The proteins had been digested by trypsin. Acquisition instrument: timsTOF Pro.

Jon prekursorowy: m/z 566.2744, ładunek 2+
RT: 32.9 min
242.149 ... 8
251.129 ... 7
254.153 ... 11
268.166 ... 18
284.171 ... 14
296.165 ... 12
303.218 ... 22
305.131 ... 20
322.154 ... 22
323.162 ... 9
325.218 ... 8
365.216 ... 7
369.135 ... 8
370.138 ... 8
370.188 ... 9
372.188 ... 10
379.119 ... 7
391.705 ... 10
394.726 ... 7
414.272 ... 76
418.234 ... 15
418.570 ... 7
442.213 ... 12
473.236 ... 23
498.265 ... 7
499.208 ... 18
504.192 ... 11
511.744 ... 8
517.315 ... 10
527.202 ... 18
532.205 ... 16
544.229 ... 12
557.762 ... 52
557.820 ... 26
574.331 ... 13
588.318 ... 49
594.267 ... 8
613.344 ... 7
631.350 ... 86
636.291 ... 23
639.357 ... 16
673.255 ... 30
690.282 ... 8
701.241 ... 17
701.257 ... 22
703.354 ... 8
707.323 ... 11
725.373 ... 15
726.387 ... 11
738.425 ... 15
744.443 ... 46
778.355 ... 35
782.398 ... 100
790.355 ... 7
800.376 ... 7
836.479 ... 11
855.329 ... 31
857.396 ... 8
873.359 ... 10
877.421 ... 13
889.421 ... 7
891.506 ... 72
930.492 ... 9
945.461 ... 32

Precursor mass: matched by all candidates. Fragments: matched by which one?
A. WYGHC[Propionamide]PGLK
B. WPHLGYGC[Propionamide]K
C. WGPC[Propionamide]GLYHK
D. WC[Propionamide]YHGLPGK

A, namely WYGHC[Propionamide]PGLK. Ion matches (b and y): 8 for A, 2 for B, 3 for C and 3 for D.

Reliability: 99%
Explained peaks: 782.398 (y7) | 414.272 (y4) | 557.762 (prec-NH3^2) | 588.318 (y5) | 945.461 (y8) | 473.236 (y8^2) | 322.154 (a2) | 268.166 (int PGL) | 725.373 (y6) | 442.213 (int C[Propionamide]PGL) | 544.229 (b4) | 391.705 (y7^2) | 369.135 (int GHC[Propionamide])